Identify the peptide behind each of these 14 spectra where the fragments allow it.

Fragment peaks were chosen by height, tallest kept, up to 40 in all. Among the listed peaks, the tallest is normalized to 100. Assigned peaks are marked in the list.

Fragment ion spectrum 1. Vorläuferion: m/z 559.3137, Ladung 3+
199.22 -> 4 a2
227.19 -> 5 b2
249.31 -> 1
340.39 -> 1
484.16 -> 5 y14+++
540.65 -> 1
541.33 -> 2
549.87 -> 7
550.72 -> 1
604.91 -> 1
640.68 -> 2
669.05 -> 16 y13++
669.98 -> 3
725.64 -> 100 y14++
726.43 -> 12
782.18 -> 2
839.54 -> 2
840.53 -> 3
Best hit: LIIGAEGSFVGIDKEK
Confidence: 90%
Could also be: none
Formula: C76H126N18O24
Monoisotopic mass: 1674.9192 Da
Error: +0.0 ppm
Stretches of unproven order: G4-K16

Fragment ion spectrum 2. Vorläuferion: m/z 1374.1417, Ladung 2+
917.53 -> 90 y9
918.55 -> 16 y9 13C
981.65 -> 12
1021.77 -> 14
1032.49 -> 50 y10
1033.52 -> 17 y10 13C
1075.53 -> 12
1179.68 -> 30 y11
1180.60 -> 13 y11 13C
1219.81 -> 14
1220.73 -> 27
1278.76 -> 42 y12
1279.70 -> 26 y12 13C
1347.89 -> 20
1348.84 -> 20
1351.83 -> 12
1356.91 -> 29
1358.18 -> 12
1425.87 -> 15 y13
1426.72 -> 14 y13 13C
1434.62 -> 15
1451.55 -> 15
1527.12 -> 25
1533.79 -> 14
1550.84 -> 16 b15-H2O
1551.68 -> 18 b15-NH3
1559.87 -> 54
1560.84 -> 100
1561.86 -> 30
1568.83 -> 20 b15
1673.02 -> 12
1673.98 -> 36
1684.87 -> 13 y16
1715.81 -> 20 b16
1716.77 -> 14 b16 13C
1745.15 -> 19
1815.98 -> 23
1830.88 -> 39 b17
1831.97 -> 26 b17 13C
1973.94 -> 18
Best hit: SELANMESNSGTTFVFDPSSLDIGTK
Confidence: 90%
Could also be: none
Formula: C117H183N29O45S
Monoisotopic mass: 2746.2644 Da
Error: +1.6 ppm
Stretches of unproven order: S1-S10, G11-T13, P18-K26

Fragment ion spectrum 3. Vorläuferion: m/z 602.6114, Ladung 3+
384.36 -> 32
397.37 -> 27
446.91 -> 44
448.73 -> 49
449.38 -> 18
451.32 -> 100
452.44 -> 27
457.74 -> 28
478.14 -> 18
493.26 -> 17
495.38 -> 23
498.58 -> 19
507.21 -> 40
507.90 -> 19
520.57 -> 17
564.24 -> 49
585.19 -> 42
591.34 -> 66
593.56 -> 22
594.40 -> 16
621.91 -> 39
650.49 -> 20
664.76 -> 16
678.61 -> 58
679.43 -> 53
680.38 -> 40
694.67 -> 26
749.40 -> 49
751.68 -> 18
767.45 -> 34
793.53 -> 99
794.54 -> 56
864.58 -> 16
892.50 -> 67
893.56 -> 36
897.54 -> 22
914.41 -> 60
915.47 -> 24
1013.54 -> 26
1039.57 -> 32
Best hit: unidentified

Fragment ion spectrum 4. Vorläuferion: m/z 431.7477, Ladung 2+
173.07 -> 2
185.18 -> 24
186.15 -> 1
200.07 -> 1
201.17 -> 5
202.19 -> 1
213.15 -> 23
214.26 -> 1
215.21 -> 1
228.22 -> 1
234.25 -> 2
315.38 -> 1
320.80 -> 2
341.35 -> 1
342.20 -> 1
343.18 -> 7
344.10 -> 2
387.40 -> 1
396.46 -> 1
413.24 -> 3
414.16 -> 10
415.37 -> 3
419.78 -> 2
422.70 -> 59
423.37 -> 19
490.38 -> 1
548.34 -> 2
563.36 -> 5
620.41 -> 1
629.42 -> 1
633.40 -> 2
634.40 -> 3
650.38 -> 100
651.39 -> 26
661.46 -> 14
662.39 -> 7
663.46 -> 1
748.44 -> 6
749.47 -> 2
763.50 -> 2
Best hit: no confident match

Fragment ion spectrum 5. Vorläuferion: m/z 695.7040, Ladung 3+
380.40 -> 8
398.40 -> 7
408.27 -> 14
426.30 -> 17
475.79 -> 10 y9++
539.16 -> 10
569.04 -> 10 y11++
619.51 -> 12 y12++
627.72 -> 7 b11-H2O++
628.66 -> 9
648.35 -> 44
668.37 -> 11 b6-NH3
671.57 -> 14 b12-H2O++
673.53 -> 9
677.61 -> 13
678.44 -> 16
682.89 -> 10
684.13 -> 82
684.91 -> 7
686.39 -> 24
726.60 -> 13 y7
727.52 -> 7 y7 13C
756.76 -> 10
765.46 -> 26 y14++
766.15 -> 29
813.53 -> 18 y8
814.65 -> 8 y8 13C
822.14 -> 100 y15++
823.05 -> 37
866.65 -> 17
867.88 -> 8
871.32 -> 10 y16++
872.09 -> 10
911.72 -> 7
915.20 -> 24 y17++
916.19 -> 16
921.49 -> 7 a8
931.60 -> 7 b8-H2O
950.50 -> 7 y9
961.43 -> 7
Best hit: QQSVLEYTSVHSPVNGIVK
Confidence: 99%
Could also be: none
Formula: C92H149N25O30
Monoisotopic mass: 2084.0902 Da
Error: -0.0 ppm
Stretches of unproven order: E6-Y7, S9-V10, P13-K19

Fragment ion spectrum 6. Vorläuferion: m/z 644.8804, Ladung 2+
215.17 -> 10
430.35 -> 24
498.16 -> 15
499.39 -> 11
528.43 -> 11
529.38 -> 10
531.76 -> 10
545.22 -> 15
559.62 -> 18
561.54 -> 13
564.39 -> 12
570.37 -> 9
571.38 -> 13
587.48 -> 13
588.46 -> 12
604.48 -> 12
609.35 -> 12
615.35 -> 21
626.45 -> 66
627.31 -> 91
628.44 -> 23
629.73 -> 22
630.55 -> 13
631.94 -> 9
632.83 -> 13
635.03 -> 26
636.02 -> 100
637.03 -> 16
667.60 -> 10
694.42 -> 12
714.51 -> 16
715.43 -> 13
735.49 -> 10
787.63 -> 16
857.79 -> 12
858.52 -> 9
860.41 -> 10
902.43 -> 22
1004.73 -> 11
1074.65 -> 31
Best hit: no confident match

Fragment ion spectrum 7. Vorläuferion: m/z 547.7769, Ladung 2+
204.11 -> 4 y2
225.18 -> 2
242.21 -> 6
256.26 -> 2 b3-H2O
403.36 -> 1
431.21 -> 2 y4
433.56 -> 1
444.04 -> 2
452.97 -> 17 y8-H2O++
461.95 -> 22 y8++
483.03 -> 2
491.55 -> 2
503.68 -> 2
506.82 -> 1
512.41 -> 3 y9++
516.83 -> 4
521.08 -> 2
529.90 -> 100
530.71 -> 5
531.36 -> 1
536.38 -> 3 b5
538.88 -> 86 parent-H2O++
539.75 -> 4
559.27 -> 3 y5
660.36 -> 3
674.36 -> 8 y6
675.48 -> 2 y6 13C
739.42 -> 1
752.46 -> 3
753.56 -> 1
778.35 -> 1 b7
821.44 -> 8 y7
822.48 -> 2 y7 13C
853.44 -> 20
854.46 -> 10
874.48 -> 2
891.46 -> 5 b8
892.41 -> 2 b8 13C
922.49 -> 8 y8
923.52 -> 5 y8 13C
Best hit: ATTFDQNIGK
Confidence: 99%
Could also be: none
Formula: C47H75N13O17
Monoisotopic mass: 1093.5404 Da
Error: -1.0 ppm
Stretches of unproven order: G9-K10

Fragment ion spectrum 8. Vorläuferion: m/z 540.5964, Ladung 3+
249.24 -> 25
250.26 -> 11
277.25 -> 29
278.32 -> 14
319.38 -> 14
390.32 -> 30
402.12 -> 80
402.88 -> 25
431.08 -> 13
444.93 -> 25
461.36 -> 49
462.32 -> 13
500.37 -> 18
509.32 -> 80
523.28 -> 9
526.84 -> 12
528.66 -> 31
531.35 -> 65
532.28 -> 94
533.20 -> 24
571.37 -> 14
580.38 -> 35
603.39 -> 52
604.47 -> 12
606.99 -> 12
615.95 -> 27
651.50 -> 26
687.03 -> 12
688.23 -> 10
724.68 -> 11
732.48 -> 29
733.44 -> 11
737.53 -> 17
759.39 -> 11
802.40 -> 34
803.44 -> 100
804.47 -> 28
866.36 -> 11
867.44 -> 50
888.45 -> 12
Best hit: unassigned

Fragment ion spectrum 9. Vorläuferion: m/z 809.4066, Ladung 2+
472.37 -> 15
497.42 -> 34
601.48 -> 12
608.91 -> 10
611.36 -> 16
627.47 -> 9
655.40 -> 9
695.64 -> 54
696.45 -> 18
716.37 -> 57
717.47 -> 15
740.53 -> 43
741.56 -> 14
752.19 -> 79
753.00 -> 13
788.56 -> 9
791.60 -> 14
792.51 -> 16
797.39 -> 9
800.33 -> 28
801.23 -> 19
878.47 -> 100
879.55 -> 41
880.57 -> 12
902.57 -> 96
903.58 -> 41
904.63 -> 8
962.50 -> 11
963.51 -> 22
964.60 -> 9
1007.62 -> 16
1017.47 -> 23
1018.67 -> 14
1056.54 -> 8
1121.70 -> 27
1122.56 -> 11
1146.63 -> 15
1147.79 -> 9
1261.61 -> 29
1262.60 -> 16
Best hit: none found

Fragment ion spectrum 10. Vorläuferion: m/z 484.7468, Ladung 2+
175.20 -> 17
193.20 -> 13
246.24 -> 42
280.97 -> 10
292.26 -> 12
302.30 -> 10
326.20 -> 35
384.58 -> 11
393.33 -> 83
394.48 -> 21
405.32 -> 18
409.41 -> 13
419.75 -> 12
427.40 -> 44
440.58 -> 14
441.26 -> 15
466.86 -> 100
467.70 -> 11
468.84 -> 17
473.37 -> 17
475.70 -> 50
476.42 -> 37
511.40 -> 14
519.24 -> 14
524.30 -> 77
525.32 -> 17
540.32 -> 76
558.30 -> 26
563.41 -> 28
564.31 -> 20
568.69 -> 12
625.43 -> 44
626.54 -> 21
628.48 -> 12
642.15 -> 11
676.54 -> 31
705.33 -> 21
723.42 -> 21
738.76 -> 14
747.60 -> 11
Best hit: no reliable match

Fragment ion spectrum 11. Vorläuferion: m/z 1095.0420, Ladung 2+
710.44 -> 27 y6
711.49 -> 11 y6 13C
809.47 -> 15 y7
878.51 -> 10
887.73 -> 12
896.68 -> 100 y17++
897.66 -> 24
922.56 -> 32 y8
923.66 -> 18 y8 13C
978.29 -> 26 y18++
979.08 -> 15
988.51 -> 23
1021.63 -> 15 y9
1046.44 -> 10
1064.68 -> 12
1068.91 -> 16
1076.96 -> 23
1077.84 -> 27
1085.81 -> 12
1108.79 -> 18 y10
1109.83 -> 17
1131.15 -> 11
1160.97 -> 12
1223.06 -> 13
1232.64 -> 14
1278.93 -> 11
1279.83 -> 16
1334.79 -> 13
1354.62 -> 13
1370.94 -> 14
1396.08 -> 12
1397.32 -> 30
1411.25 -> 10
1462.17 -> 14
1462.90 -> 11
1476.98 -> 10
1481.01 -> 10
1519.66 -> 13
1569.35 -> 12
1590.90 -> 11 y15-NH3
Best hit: FSYPSSNQGLSVLVGDYLDK
Confidence: 90%
Could also be: none
Formula: C99H149N23O33
Monoisotopic mass: 2188.0688 Da
Error: +0.3 ppm
Stretches of unproven order: F1-S2, P4-L10, G15-K20

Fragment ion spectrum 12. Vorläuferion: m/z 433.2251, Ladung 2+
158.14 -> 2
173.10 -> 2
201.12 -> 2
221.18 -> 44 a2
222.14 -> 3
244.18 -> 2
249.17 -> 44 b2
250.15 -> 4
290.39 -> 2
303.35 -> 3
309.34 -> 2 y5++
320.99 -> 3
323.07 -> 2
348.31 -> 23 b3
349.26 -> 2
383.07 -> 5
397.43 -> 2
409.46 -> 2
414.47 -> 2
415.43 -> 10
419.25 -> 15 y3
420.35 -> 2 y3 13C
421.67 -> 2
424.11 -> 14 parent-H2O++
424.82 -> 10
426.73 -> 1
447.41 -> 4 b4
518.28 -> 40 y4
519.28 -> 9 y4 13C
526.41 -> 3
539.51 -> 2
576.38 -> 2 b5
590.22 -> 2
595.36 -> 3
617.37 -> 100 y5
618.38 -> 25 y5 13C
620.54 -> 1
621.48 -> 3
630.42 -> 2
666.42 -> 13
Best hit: TFVVEDR
Confidence: 85%
Could also be: none
Formula: C38H60N10O13
Monoisotopic mass: 864.4341 Da
Error: +1.7 ppm
Stretches of unproven order: T1-F2, D6-R7

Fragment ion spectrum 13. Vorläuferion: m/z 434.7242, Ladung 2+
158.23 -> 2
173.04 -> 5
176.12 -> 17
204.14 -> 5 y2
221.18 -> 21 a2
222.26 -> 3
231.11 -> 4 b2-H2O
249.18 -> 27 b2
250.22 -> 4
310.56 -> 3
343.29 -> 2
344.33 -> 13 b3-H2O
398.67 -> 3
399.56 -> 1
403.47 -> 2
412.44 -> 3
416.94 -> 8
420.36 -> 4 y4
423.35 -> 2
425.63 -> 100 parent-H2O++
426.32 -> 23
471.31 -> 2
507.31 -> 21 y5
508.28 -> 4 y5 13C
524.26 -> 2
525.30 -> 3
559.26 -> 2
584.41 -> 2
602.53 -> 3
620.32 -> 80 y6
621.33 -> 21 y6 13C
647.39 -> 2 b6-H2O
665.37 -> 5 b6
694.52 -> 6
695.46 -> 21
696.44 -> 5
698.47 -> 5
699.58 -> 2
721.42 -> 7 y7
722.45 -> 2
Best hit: FTLSTDGK
Confidence: 98%
Could also be: none
Formula: C38H61N9O14
Monoisotopic mass: 867.4338 Da
Error: +0.1 ppm
Stretches of unproven order: T5-D6, G7-K8

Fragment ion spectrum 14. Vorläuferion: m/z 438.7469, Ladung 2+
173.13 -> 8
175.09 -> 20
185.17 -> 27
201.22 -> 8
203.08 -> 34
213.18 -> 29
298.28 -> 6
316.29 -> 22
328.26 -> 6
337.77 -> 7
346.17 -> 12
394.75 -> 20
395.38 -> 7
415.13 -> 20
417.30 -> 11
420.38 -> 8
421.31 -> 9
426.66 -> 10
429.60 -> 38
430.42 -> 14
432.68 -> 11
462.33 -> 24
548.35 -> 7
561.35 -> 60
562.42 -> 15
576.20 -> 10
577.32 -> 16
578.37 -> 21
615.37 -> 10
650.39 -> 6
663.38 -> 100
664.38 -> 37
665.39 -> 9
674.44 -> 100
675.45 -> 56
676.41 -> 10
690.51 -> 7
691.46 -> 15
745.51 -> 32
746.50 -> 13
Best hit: no peptide assigned

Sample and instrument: Species in the dataset: Bathymodiolus thermophilus and Bathymodiolus azoricus. Recorded for this sample: material: gill tissue. Protein cleavage by trypsin. Fragment masses are of low resolution, good to about 0.5 m/z.